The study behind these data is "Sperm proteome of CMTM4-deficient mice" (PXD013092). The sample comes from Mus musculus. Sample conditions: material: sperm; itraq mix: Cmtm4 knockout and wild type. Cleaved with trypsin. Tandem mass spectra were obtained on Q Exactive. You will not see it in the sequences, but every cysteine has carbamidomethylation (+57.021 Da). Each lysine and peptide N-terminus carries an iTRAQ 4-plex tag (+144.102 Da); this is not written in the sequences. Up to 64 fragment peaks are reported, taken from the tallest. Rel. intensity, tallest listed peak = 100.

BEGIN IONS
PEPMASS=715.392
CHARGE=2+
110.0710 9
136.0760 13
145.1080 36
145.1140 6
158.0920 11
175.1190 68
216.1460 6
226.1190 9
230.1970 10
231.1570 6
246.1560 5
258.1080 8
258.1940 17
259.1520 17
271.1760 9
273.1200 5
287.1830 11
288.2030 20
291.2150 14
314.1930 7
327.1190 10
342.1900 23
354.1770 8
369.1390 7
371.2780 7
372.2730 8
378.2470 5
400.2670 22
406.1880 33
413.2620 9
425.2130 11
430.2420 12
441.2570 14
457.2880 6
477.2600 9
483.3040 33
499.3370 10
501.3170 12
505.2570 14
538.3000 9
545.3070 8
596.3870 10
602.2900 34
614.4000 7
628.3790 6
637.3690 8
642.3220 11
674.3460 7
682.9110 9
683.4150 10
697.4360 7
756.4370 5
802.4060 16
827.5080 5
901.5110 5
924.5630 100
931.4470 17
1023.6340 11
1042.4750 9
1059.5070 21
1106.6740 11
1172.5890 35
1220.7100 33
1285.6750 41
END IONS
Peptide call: LLQEQEQELR
How sure: almost certain
Other candidates: nothing close
PTMs: only the fixed ones
Calculated mass: 1428.7694 Da
Protein match: Protein regulator of cytokinesis 1 (Prc1, Q99K43)
Position in protein: 123-132
Precursor neutral mass: 1428.769 Da
Fragment ions: 145.1080 -> tag ion | 158.0920 -> y1-NH3+ | 175.1190 -> y1+ | 230.1970 -> a1+ | 258.1940 -> b1+ | 271.1760 -> y2-NH3+ | 288.2030 -> y2+ | 371.2780 -> b2+ | 499.3370 -> b3+ | 545.3070 -> y4+ | 628.3790 -> b4+ | 674.3460 -> y5+ | 756.4370 -> b5+ | 802.4060 -> y6+ | 931.4470 -> y7+ | 1042.4750 -> y8-NH3+ | 1059.5070 -> y8+ | 1172.5890 -> y9+